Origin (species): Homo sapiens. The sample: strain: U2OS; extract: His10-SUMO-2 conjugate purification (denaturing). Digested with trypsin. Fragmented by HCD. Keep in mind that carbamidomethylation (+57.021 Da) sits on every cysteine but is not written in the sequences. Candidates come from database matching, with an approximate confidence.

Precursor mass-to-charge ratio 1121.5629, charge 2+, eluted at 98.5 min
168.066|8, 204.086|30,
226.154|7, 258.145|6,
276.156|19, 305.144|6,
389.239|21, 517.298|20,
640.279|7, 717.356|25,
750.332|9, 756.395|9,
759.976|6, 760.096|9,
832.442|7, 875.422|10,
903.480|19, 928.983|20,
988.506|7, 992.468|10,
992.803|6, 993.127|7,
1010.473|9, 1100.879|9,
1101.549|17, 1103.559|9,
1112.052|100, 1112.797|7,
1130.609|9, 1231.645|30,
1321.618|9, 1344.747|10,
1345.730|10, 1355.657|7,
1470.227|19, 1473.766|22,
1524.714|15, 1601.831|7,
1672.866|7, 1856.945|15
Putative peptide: CPKPSAQEITNLADSLQLEK - 90%
Matched intensity: 37%
Protein match: POU domain, class 3, transcription factor 3 (POU3F3, P20264)
Position in protein: 428-447
Organism: Homo sapiens
Precursor neutral mass: 2241.111 Da
Order not fixed by the main ion series: C1-K3, P4-S5, N11-L12, D14-L16, E19-K20
Fragment matches:
y2-H2O: 258.145
y2: 276.156
y3: 389.239
y4: 517.298
y7: 832.442
y8: 903.480
y17++: 928.983
y10: 1130.609
y11: 1231.645
y12: 1344.747
y13: 1473.766
y14: 1601.831
y15: 1672.866
y17: 1856.945